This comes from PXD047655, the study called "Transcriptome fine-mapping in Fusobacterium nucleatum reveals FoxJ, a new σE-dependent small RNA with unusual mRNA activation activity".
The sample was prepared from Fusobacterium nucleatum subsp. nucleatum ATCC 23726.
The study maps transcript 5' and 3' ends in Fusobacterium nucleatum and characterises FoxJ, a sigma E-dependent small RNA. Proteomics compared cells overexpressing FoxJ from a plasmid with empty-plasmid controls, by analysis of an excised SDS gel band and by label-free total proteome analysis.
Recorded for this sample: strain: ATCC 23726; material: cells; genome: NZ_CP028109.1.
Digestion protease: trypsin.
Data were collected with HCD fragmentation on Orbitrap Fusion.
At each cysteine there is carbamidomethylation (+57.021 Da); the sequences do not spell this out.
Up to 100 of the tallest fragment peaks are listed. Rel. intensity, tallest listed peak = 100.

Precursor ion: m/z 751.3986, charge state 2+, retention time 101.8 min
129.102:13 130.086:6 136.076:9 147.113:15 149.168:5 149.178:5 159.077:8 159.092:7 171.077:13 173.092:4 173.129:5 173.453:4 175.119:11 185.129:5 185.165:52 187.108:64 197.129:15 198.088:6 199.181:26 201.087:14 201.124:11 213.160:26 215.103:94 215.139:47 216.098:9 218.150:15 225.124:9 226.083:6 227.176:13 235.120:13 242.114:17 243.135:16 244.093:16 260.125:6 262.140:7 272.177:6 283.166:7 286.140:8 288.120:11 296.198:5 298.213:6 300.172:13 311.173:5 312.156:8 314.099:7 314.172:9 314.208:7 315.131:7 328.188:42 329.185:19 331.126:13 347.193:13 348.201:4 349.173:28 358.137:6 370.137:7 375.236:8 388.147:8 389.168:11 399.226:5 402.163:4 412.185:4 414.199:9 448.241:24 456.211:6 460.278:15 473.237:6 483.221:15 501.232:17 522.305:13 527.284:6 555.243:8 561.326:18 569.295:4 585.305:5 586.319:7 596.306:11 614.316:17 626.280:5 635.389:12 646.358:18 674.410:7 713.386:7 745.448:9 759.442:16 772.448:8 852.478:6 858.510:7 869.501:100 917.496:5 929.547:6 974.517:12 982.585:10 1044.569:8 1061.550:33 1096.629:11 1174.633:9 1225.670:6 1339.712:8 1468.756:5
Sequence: ELSQDAVLWIEAK
Est. probability: 99%
Modified residues: none
Chemical formula: C68H108N16O22
Calculated mass: 1500.7824 Da
Precursor mass error: +0.2 ppm
Cleavages seen: 10 of 12
Measured neutral mass: 1500.783 Da
Order not shown by the fragments: E1-L2, S3-Q4
Marked peaks:
- a2, 215.14
- y3-H2O, 329.19
- y5, 646.36
- b2, 243.14
- y6, 759.44
- y4, 460.28
- y1, 147.11
- y2, 218.15
- y1-H2O, 129.10
- y3, 347.19
- y2-NH3, 201.12
- b2-H2O, 225.12
- b5-H2O, 555.24
- y9, 1044.57
- b3-H2O, 312.16
- immonium W, 159.09
- y7, 858.51
- y1-NH3, 130.09
- y8, 929.55
- b6-H2O, 626.28
Further peaks fit a co-eluting peptide: IVTSAEIAENENIPHLFSIR (3+), giving y1 175.12, b2 213.16, b3 314.21, y3 375.24, y4 522.31, y5 635.39, y6 772.45, y7 869.50, y8 982.59, y9 1096.63, y10 1225.67, y11 1339.71, y12 1468.76